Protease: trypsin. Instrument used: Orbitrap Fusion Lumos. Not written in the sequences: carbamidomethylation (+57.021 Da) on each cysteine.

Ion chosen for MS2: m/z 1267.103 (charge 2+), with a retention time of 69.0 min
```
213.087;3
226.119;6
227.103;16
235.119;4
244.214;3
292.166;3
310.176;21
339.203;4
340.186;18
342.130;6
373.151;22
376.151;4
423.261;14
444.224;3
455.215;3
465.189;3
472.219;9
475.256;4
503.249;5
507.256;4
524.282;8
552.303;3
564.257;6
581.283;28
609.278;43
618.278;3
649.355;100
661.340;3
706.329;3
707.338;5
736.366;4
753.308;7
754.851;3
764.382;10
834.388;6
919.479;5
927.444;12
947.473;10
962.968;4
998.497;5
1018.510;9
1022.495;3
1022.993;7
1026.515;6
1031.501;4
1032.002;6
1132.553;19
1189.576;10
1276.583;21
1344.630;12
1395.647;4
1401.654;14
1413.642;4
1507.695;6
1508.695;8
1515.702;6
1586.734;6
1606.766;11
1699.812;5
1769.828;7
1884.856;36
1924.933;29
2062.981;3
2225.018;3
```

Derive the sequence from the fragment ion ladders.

With a charge of 2+, the precursor at m/z 1267.103 amounts to 2532.191 Da as a neutral molecule.

We read the y series from the C-terminus, starting from water plus a proton (19.018):
y2 310.176: +291.158 = a gap, perhaps K + Y
y3 423.261: +113.085 = L/I
y4 552.303: +129.042 = E
y5 649.355: +97.052 = P
y6 764.382: +115.027 = D
y7 927.444: +163.062 = Y
y8 1026.515: +99.071 = V
y9 1189.576: +163.061 = Y
y11 1401.654: +212.078 = a gap, perhaps D + P
y12 1515.702: +114.048 = N
y13 1586.734: +71.032 = A
y14 1699.812: +113.078 = L/I
y16 1924.933: +225.121 = a gap, perhaps P + Q
From the end of the y ladder to the whole peptide (MH+): 608.27 = unidentified residues

b series, N-terminal residue first, counted from a proton (1.007):
b? 373.151: +372.144 = a gap consistent with W + W
b? 472.219: +99.068 = V
b? 609.278: +137.059 = H
b? 706.329: +97.051 = P
b? 834.388: +128.059 = Q
b? 947.473: +113.085 = L/I
b? 1018.510: +71.037 = A
b? 1132.553: +114.043 = N
b? 1344.630: +212.077 = a gap, perhaps D + P
b? 1507.695: +163.065 = Y
b? 1606.766: +99.071 = V
b? 1769.828: +163.062 = Y
b? 1884.856: +115.028 = D

The steps fix [gap 372.144]VHPQLAN[gap 212.077]YVYDPEL[gap 291.158], where a mass stands for residues that they leave open. L stands for leucine or isoleucine, which have the same mass.

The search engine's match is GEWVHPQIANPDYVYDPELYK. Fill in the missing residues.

GEW accounts for the 372.144 gap (calc. 372.143).
PD accounts for the 212.077 gap (calc. 212.080).
YK accounts for the 291.158 gap (calc. 291.158).
Peptide mass: 2532.196 Da (calculated).

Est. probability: 99%
Peak annotations:
mz,ion
310.18,y2
423.26,y3
552.30,y4
649.36,y5
764.38,y6
927.44,y7
1026.52,y8
1189.58,y9
1401.65,y11
1515.70,y12
1586.73,y13
1699.81,y14
1924.93,y16
962.97,y16²⁺
1031.50,y17²⁺
373.15,b3
472.22,b4
609.28,b5
706.33,b6
834.39,b7
947.47,b8
1018.51,b9
1132.55,b10
1344.63,b12
1507.70,b13
1606.77,b14
1769.83,b15
1884.86,b16
292.17,y2-H2O
1022.50,y17-H2O²⁺
1022.99,y17-NH3²⁺
444.22,a4
581.28,a5
919.48,a8
213.09,internal PD
226.12,internal PQ
227.10,internal PE
235.12,internal HP
339.20,internal PQI
340.19,internal PEL
342.13,internal DPE
376.15,internal PDY
455.22,internal DPEL
503.25,internal PELY
524.28,internal PQIAN
753.31,internal PDYVYD
1032.00,y17²⁺ isotope
1508.70,b13 isotope